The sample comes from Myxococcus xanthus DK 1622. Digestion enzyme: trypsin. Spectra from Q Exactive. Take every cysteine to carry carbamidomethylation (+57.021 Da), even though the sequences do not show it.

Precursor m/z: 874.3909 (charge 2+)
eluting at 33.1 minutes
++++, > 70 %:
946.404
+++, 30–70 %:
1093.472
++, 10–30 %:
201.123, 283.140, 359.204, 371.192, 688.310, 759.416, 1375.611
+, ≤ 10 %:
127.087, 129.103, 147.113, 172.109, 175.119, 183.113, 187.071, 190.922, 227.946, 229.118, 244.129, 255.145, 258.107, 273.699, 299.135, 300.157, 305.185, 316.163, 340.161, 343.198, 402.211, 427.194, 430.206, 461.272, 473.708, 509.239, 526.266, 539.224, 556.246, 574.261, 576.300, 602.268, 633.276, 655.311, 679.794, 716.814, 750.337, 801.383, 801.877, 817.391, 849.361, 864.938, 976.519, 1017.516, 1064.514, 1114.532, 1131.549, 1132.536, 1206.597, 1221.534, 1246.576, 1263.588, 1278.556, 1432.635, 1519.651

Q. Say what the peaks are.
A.
175.119: y1
359.204: y3
633.276: y5
849.361: y7
946.404: y8
473.708: y8²⁺
1093.472: y9
1221.534: y10
1278.556: y11
1375.611: y12
688.310: y12²⁺
1432.635: y13
716.814: y13²⁺
1519.651: y14
229.118: b2
655.311: b7
602.268: y10-H2O²⁺
679.794: y12-NH3²⁺
509.239: b6-H2O
201.123: a2
244.129: internal-VSG
283.140: internal-PGQ
299.135: internal-NPS
340.161: internal-GPGQ
430.206: internal-PGQF

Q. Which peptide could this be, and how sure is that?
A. {"EVSGPGQFPSECNPSR": "99%"}

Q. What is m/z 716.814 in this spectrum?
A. That's y13²⁺ at m/z 716.814, in other words the last 13 residues (GPGQFPSECNPSR), charge 2+.

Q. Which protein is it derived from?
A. Uncharacterized protein (MXAN_0804, Q1DE56), residues 405 to 420.

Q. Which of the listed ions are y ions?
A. y1, y3, y5, y7, y8, y9, y10, y11, y12, y13 and y14.